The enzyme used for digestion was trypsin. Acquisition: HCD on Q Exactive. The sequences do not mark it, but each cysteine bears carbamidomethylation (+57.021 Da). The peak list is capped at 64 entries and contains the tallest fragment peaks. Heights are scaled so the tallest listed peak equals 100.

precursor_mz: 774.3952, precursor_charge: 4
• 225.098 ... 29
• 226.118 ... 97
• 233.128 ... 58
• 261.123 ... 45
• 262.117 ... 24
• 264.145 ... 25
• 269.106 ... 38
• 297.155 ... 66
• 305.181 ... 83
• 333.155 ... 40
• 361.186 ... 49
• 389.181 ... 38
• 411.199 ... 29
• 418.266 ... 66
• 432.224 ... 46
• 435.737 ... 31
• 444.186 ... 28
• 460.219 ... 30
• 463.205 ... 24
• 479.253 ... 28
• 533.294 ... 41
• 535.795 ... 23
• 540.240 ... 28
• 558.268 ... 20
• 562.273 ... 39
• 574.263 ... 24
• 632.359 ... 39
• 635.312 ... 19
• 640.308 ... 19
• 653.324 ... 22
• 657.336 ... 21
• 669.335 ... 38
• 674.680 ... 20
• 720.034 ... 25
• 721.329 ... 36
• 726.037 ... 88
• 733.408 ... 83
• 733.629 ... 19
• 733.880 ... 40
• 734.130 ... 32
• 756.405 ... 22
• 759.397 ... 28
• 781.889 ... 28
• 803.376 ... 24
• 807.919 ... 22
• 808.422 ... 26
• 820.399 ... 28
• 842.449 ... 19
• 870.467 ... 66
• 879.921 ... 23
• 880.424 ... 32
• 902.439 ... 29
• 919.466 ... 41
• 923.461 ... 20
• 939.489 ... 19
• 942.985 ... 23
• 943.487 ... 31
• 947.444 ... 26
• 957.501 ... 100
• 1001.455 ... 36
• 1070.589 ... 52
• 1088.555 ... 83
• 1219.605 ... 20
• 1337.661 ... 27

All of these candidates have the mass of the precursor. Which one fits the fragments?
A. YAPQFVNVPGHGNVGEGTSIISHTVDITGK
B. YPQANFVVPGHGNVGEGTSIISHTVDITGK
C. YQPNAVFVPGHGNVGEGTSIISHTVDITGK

B
Number of matched b and y ions: 19 for A, 23 for B and 20 for C.

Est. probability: 99%
Ions assigned: 225.098 -> SH internal; 226.118 -> PQ internal; 233.128 -> a2; 261.123 -> b2; 262.117 -> NF internal; 297.155 -> PQA internal; 305.181 -> y3; 333.155 -> ANF internal; 361.186 -> a3; 389.181 -> b3; 411.199 -> PQAN internal; 418.266 -> y4; 432.224 -> a4; 435.737 -> y8^2; 460.219 -> b4; 463.205 -> PGHGN internal; 479.253 -> y9^2; 533.294 -> y5; 535.795 -> y10^2; 558.268 -> PQANF internal; 562.273 -> PGHGNV internal; 574.263 -> b5; 632.359 -> y6; 657.336 -> PQANFV internal; 674.680 -> y20^3; 721.329 -> b6; 726.037 -> y22^3; 733.408 -> y7; 733.629 -> y29^4; 733.880 -> y29^4 M+1; 734.130 -> y29^4 M+2; 803.376 -> b7-17; 807.919 -> y16^2; 808.422 -> y16^2 M+1; 820.399 -> b7; 870.467 -> y8; 902.439 -> b8-17; 919.466 -> b8; 939.489 -> y9-18; 942.985 -> y19^2; 943.487 -> y19^2 M+1; 947.444 -> b19-18^2; 957.501 -> y9; 1070.589 -> y10; 1088.555 -> y22^2